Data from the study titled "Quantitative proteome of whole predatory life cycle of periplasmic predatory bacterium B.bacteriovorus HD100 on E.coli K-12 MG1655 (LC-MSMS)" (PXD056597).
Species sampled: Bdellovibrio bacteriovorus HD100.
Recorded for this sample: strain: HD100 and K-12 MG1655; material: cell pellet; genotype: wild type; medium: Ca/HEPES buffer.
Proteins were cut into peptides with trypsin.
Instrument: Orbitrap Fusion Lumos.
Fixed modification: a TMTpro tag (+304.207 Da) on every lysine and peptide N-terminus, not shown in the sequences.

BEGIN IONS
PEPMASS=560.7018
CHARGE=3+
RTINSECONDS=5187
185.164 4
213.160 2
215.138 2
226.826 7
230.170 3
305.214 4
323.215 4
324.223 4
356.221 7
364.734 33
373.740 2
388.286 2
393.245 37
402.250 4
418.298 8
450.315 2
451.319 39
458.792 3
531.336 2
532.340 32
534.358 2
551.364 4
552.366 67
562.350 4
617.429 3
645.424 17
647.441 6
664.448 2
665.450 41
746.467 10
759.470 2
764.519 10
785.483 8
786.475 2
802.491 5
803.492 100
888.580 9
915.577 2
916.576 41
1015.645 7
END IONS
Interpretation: LNLTGLVLTK
Confidence: 99%
PTMs: only the fixed ones
Formula: C65[13C]14H140N14[15N]4O20
Precursor error: -0.4 ppm
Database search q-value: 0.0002
Protein match: Signal recognition particle protein (srp54, Q6ML93)
Residues: 246-255
Precursor neutral mass: 1679.084 Da
Assignments: int LV-CO (185.164); int LV (213.160); int LT (215.138); tag ion (305.214); y3-H2O++ (324.223); b1 (418.298); y1 (451.319); b2 (532.340); y2-H2O (534.358); y2 (552.366); a3 (617.429); b3 (645.424); y3-H2O (647.441); y3 (665.450); b4 (746.467); y4 (764.519); b5-H2O (785.483); b5 (803.492); a6 (888.580); b6 (916.576); b7 (1015.645)